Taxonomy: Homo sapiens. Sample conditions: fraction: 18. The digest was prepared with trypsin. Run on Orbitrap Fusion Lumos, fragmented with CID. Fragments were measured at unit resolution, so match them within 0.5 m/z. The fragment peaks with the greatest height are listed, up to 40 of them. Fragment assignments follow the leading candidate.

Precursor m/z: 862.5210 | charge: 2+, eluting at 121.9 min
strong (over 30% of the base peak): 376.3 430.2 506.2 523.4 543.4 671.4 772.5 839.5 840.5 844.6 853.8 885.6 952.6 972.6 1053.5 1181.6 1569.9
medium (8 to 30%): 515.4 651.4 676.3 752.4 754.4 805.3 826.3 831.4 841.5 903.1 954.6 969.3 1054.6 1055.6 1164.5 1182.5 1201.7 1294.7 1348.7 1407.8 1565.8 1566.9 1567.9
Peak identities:
m/z 376.3: y1
m/z 523.4: y2
m/z 651.4: y3
m/z 752.4: y4
m/z 839.5: y5
m/z 952.6: y6
m/z 1053.5: y7
m/z 1181.6: y8
m/z 1294.7: y9
m/z 1407.8: y10
m/z 430.2: b2
m/z 543.4: b3
m/z 671.4: b4
m/z 772.5: b5
m/z 885.6: b6
m/z 972.6: b7
m/z 1201.7: b9
m/z 1348.7: b10
m/z 754.4: b5-H2O
m/z 954.6: b7-H2O
m/z 1055.6: b8-H2O
m/z 515.4: a3
m/z 853.8: precursor-H2O 2+
m/z 840.5: y5 M+1
m/z 1054.6: y7 M+1
m/z 1182.5: y8 M+1
Possible peptides:
* [TMT6plex]-SLLQTLSTQFK[TMT6plex]	very high, 99%
Modified residues: a TMT 6/10/11-plex tag on the N-terminus and a TMT 6/10/11-plex tag on K11
Mass error: -0.6 ppm
Intensity explained: 74%
Cleavages seen: 10 of 10
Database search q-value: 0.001
Organism: Homo sapiens
Observed mass: 1723.027 Da
Specificity: one end was not made by the enzyme
Residues whose order the peaks leave open: none